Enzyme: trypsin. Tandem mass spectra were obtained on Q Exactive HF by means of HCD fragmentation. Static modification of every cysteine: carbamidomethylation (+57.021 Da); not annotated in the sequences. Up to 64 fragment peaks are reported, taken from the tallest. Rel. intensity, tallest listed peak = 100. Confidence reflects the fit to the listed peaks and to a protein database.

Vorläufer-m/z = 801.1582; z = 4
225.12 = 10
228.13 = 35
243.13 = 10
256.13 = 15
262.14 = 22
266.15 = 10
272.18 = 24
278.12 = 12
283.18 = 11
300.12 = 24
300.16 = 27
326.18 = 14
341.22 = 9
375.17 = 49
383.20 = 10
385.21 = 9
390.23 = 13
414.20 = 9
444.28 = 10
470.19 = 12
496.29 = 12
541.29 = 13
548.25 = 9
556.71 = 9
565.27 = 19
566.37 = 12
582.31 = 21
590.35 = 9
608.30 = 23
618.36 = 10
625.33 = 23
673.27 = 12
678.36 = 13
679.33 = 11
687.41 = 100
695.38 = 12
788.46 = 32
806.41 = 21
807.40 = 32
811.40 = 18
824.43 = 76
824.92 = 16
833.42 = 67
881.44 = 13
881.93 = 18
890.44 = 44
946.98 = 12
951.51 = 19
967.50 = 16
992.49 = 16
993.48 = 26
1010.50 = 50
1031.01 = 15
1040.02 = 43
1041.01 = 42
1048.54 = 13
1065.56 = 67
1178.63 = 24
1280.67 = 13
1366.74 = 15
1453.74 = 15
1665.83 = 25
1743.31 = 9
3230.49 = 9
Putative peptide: QAPGK[Carbamyl]GLEWIGEINPDSSTINYTPSLKDK (favoured); [Carbamyl]-QAPGKGLEWIGEINPDSSTINYTPSLKDK (outside chance)
Precursor neutral mass: 3200.604 Da
Annotated peaks (best match): 225.12 = int. LE-H2O | 228.13 = int. IN | 243.13 = int. LE | 262.14 = y2 | 278.12 = int. NY | 300.12 = int. PDS | 300.16 = int. GLE | 326.18 = int. PGK[Carbamyl] | 383.20 = int. PGK[Carbamyl]G | 390.23 = y3 | 496.29 = int. PGK[Carbamyl]GL | 541.29 = int. PSLKD | 565.27 = b6-NH3 | 590.35 = y5 | 625.33 = int. PGK[Carbamyl]GLE | 678.36 = b7-NH3 | 687.41 = y6 | 695.38 = b7 | 788.46 = y7 | 806.41 = b8-H2O | 807.40 = b8-NH3 | 824.43 = b8 | 824.92 = y15-NH3 2+ | 833.42 = y15 2+ | 881.44 = y16-H2O 2+ | 881.93 = y16-NH3 2+ | 890.44 = y16 2+ | 946.98 = y17 2+ | 951.51 = y8 | 992.49 = b9-H2O | 993.48 = b9-NH3 | 1010.50 = b9 | 1031.01 = y19-H2O 2+ | 1040.02 = y19 2+ | 1048.54 = y9-NH3 | 1065.56 = y9 | 1178.63 = y10 | 1366.74 = y12 | 1453.74 = y13 | 1665.83 = y15